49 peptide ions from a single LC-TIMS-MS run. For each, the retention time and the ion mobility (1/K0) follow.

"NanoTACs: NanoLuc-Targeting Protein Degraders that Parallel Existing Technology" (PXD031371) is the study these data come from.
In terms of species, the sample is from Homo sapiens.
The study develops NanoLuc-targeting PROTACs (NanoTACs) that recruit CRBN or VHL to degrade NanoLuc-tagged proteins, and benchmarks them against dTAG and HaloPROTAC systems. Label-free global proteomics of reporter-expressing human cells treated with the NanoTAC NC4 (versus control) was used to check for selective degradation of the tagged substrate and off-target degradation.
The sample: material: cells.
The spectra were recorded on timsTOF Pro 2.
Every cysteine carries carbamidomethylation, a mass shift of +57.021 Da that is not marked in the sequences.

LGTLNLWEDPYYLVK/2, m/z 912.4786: 106.6 min, 1/K0 1.156
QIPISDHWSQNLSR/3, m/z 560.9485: 67.0 min, 1/K0 0.807
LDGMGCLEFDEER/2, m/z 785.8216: 81.1 min, 1/K0 0.998
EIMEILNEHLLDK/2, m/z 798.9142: 92.5 min, 1/K0 1.048
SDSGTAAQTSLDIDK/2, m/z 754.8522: 50.5 min, 1/K0 0.987
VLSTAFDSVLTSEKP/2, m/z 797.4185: 90.2 min, 1/K0 1.034
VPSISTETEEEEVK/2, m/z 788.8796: 58.1 min, 1/K0 1.026
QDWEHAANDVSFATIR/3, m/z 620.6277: 81.8 min, 1/K0 0.876
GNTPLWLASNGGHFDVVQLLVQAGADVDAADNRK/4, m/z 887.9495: 111.5 min, 1/K0 1.071
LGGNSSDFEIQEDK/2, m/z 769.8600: 64.6 min, 1/K0 0.985
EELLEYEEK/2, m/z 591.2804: 57.8 min, 1/K0 0.916
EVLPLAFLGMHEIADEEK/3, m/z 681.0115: 103.7 min, 1/K0 0.961
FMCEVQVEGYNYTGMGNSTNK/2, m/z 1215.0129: 83.3 min, 1/K0 1.246
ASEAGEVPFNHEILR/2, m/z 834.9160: 66.4 min, 1/K0 1.066
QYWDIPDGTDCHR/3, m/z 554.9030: 65.3 min, 1/K0 0.816
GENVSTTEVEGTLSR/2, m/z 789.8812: 58.4 min, 1/K0 0.994
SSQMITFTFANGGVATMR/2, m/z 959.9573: 94.5 min, 1/K0 1.126
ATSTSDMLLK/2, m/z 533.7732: 50.4 min, 1/K0 0.844
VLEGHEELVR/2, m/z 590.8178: 42.7 min, 1/K0 0.932
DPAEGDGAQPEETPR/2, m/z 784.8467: 39.8 min, 1/K0 0.961
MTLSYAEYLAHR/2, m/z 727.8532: 74.8 min, 1/K0 1.007
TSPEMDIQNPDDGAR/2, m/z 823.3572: 54.4 min, 1/K0 0.996
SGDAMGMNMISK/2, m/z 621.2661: 59.9 min, 1/K0 0.896
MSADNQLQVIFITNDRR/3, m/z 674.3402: 85.1 min, 1/K0 0.915
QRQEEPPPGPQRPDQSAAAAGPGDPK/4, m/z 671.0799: 41.0 min, 1/K0 0.876
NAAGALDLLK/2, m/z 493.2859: 71.5 min, 1/K0 0.817
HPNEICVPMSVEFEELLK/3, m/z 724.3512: 103.3 min, 1/K0 0.890
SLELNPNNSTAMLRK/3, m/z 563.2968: 62.8 min, 1/K0 0.846
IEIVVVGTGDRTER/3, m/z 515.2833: 59.0 min, 1/K0 0.843
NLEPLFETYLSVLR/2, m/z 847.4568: 112.7 min, 1/K0 1.058
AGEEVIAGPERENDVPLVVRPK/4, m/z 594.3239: 68.9 min, 1/K0 0.855
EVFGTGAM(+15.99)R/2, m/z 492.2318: 59.9 min, 1/K0 0.800
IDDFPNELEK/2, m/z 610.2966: 66.7 min, 1/K0 0.906
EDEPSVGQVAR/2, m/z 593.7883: 43.5 min, 1/K0 0.893
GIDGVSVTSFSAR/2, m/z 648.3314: 72.3 min, 1/K0 0.912
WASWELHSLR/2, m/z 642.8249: 72.1 min, 1/K0 0.959
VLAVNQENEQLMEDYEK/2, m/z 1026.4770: 78.4 min, 1/K0 1.135
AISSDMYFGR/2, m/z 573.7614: 64.6 min, 1/K0 0.870
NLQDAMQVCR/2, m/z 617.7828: 54.6 min, 1/K0 0.884
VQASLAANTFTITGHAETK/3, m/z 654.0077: 68.4 min, 1/K0 0.922
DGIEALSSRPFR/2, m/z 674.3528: 66.5 min, 1/K0 0.967
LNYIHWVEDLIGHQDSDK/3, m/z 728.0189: 104.5 min, 1/K0 0.935
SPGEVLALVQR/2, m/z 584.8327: 75.9 min, 1/K0 0.890
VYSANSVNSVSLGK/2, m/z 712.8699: 55.3 min, 1/K0 0.963
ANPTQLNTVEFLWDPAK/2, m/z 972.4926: 100.7 min, 1/K0 1.121
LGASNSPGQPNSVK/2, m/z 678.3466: 36.2 min, 1/K0 0.920
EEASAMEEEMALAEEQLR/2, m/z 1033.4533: 99.1 min, 1/K0 1.135
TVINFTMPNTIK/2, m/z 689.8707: 86.8 min, 1/K0 0.957
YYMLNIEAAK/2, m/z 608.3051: 76.7 min, 1/K0 0.961